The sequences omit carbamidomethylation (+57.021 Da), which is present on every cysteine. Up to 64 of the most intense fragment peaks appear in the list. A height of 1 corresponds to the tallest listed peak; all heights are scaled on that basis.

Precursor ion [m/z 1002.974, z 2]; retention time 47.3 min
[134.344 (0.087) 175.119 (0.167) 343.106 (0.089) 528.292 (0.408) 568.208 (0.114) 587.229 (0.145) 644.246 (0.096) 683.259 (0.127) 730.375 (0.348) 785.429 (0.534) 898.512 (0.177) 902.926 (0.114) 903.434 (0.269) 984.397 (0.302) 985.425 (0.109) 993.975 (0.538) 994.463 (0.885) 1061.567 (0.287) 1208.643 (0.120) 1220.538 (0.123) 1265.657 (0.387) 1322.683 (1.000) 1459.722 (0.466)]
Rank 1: EACGQHGGFYLGSIGGPAAR, probability 0.99
Modified residues: only the fixed ones
Formula: C86H129N27O27S
Calculated mass: 2003.9272 Da
Intensity explained: 82%
Bond coverage: 10 of 19
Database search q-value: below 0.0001
Protein match: Fumarate hydratase class I (fumB, Q57DG1)
Observed mass: 2003.933 Da
Order not fixed by the main ion series: E1-A2, C3-Q5, G12-I14, G15-A19
Labelled peaks:
175.119 y1
343.106 b3-H2O
528.292 y6
683.259 b6
730.375 y15²⁺
785.429 y9
898.512 y10
902.926 y18²⁺
993.975 parent-H2O²⁺
994.463 parent-NH3²⁺
1061.567 y11
1208.643 y12
1265.657 y13
1322.683 y14
1459.722 y15

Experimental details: Derived from Brucella abortus. Recorded for this sample: strain: 104-M; material: cells. The digestion used trypsin. The experiment used Q Exactive as its mass spectrometer.